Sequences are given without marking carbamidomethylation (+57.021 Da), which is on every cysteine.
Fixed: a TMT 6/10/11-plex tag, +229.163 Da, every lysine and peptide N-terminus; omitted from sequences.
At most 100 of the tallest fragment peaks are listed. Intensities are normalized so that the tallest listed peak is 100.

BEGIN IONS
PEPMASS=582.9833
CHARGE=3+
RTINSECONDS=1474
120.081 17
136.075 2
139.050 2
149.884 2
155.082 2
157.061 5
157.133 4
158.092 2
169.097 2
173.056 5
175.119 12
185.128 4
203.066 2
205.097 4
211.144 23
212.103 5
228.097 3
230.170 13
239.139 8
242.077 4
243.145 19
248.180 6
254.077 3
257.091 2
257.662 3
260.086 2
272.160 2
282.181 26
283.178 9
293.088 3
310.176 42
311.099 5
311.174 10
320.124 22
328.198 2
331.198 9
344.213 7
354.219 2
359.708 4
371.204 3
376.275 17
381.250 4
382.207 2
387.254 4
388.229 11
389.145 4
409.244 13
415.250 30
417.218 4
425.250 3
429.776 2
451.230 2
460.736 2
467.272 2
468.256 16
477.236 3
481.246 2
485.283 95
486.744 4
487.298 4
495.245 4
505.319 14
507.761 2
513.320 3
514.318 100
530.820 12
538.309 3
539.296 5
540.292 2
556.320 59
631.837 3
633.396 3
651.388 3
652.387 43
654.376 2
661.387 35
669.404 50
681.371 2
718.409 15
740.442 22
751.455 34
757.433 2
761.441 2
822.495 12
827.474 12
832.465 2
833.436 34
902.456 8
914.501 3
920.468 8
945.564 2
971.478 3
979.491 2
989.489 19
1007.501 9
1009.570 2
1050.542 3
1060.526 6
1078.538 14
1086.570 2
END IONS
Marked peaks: b3 at 514.318; y5 at 485.283; y6 at 556.320; y7 at 669.404; b4 at 661.387; b6 at 833.436; b2 at 415.250; int. LAP at 282.181; int. FGD at 320.124; y8 at 740.442; y5^2 at 243.145; b8-H2O at 989.489; Imm-F at 120.081; y5-NH3 at 468.256; b5 at 718.409; b9 at 1078.538; tag ion at 230.170; y1 at 175.119; y9 at 827.474; y4 at 388.229; int. PGGV at 311.174; b8 at 1007.501; b7-H2O at 902.456; b7 at 920.468; b1 at 344.213; b9-H2O at 1060.526; int. GD at 173.056; y6-NH3 at 539.296; int. PGG at 212.103; int. GDS-H2O at 242.077; int. AL at 185.128; int. AL-CO at 157.133; a2 at 387.254; int. FG at 205.097; y10 at 914.501; a9 at 1050.542; y4-NH3 at 371.204; a4 at 633.396; y1-NH3 at 158.092; int. PG at 155.082; int. SAL at 272.160; int. AP at 169.097; int. DS at 203.066; int. GDS at 260.086
Likeliest peptide: NAVFGDSSALAPGGVR (very strong, 99%)
PTMs: only the fixed ones
Calculated monoisotopic mass: 1745.9263 Da
Error: +1.0 ppm
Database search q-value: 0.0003

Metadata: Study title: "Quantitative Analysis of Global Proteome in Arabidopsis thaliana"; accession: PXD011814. The sample comes from Arabidopsis thaliana. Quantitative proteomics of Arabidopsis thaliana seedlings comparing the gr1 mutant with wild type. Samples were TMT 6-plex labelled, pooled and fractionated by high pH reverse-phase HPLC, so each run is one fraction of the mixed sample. The sample: material: seedling. Proteins were cut into peptides with trypsin. Mass spectrometer Q Exactive, fragmentation HCD.